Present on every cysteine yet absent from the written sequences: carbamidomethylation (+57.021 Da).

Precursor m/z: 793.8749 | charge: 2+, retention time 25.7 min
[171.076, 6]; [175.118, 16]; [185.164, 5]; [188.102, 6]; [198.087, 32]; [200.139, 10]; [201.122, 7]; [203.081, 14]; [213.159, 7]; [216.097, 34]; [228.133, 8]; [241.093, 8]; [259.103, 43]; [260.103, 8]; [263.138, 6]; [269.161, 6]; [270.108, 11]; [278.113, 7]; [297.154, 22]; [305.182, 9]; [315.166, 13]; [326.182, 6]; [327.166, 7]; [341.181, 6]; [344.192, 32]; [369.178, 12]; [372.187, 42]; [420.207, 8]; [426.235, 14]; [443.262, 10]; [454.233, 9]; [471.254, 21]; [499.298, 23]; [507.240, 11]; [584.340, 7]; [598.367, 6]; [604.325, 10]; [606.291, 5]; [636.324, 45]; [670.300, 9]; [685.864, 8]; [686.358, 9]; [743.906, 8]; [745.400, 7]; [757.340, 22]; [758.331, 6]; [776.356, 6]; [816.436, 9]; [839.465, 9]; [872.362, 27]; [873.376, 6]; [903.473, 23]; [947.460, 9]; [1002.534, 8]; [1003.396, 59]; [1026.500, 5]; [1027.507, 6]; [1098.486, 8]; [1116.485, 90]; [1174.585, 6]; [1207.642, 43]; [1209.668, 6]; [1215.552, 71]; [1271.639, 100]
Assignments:
305.182 → y3
420.207 → y4
507.240 → y5
670.300 → y6
757.340 → y7
872.362 → y8
1003.396 → y9
1116.485 → y10
1215.552 → y11
259.103 → b3
372.187 → b4
471.254 → b5
584.340 → b6
200.139 → y2-18
201.122 → y2-17
1098.486 → y10-18
241.093 → b3-18
454.233 → b5-17
344.192 → a4
443.262 → a5
185.164 → int. IV-28
213.159 → int. IV
228.133 → int. NI
Best hit: GSNIVIMDSYSDSAK, 99%
Modified residues: none; Chemical formula: C66H107N17O26S; Calculated mass: 1585.7294 Da; Precursor error: +3.7 ppm; Matched intensity: 47%; Cleavages seen: 10 of 14; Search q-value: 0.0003
Likely also present: NTVPGDVSAM(+15.99)VPGGIR (2+), giving y1 175.118, b2 216.097, b3 315.166, y5 499.298, y6 598.367, y7 745.400, y8 816.436, y9 903.473, y10 1002.534, y12 1174.585, y13 1271.639

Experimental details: Sample from Nicotiana benthamiana. Sample conditions: material: leaf; treatment: biotin labelling; time: 30 min; extract: streptavidin enrichment of biotinylated proteins. Protein digestion was performed with trypsin. Setup: Q Exactive, HCD.